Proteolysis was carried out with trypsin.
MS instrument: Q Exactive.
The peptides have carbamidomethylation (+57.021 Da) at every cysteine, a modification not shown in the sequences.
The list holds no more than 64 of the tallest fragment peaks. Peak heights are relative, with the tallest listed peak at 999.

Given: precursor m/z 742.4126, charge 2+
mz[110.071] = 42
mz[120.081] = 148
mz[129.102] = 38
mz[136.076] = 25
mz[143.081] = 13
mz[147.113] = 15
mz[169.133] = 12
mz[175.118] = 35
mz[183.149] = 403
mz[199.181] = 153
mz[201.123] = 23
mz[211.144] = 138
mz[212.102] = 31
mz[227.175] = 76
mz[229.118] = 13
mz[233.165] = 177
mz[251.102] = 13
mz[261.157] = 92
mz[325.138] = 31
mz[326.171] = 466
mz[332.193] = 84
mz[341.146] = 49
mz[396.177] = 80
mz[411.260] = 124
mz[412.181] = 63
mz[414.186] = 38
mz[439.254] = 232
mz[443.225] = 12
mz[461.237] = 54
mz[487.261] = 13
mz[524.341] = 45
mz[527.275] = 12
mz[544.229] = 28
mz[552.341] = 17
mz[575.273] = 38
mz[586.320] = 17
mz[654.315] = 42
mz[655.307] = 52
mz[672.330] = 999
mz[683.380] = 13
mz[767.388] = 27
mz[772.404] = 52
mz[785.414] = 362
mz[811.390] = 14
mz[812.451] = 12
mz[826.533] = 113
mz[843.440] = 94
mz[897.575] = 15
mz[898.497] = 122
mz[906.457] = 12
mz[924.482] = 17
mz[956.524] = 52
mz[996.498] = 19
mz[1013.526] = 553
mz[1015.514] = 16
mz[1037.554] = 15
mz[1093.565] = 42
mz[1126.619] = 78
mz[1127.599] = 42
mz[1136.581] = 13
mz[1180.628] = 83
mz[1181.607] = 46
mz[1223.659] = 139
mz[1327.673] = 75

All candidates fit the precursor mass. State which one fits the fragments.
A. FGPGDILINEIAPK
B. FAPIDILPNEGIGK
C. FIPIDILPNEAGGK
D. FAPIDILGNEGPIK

C, i.e. FIPIDILPNEAGGK. Matched b and y ions: 1 for A, 1 for B, 12 for C and 1 for D.

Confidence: near certain, 99%
Annotated peaks:
y1: 147.113
y4: 332.193
y5: 461.237
y6: 575.273
y7: 672.330
y8: 785.414
y9: 898.497
y10: 1013.526
y11: 1126.619
b2: 261.157
b5: 586.320
b11: 1223.659
y1-H2O: 129.102
y5-H2O: 443.225
y7-H2O: 654.315
y7-NH3: 655.307
y10-NH3: 996.498
a2: 233.165
internal-IP-CO: 183.149
internal-IL-CO: 199.181
internal-ID-CO: 201.123
internal-IP: 211.144
internal-PN: 212.102
internal-IL: 227.175
internal-ID: 229.118
internal-PID: 326.171
internal-PNE: 341.146
internal-PNEA: 412.181
internal-IPID: 439.254
internal-PIDIL: 552.341
imm(F): 120.081